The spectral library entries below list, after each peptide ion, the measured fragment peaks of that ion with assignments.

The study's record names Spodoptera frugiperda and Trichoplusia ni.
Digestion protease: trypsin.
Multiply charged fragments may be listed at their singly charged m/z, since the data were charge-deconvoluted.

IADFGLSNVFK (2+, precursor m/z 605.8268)
120.081 [329] = immonium F
129.102 [143] = y1-H2O
130.086 [133] = y1-NH3
136.076 [60]
141.066 [36]
141.102 [50]
143.118 [53] = internal-GL-CO
147.113 [241] = y1
156.102 [65]
157.134 [676] = a2
171.113 [53] = internal-GL
175.119 [56]
183.113 [54] = internal-LS-H2O
185.128 [432] = b2
186.088 [39]
187.071 [37] = internal-AD
201.123 [999] = internal-LS
202.082 [85] = internal-SN
229.118 [216]
235.108 [202] = internal-DF-CO
262.085 [41]
263.104 [68] = internal-DF
276.170 [29] = y2-H2O
294.181 [242] = y2
300.154 [457] = b3
317.218 [110]
320.124 [135] = internal-DFG
333.126 [37]
372.188 [29] = internal-GLSN
388.255 [158]
391.161 [29] = internal-ADFG
393.250 [80] = y3
405.215 [33] = internal-FGLS
419.228 [32]
433.209 [56] = internal-DFGL
443.262 [43]
450.253 [35]
454.231 [54]
471.257 [89]
490.264 [32] = y4-NH3
501.341 [86]
504.241 [44] = b5
507.294 [99] = y4
573.306 [37]
594.325 [228] = y5
601.299 [43]
618.328 [40]
648.407 [111]
707.410 [85] = y6
731.447 [73]
733.350 [73]
764.430 [370] = y7
804.387 [42]
811.436 [37]
845.490 [91]
900.501 [45]
909.485 [34]
911.498 [222] = y8
916.527 [69]
917.528 [102]
981.525 [34]
1009.503 [36] = y9-NH3
1026.525 [264] = y9
1097.561 [186] = y10
Assignment confidence: 0.99